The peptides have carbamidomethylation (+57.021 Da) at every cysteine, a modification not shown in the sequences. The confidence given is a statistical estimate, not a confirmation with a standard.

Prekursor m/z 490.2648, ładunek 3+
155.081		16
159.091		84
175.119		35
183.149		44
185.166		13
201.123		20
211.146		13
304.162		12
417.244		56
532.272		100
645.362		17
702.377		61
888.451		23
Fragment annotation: y1 +R 175.12 | y2 +E 304.16 | y3 +L 417.24 | y4 +D 532.27 | y5 +L 645.36 | y6 +G 702.38 | y7 +W 888.45 | internal GP 155.08 | internal PI-CO 183.15 | internal PI 211.15 | W immonium 159.09
Putative peptide: LGPIAEWGLDLER, 99%
Precursor mass error: +0.3 ppm | Explained intensity: 93% | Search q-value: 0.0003 | Source protein: Ferredoxin--NADP reductase 2 (Rmet_2452, Q1LKJ7) | Organism: Cupriavidus metallidurans | Precursor neutral mass: 1467.773 Da

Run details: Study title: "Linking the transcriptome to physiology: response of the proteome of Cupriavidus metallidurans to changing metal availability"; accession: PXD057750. Sample source (organism): Cupriavidus metallidurans CH34. Conditions of this sample: medium: Tris-buffered mineral salt medium with sodium gluconate. Digestion protease: trypsin. Tandem mass spectra were obtained on Orbitrap Exploris 480 by means of HCD fragmentation.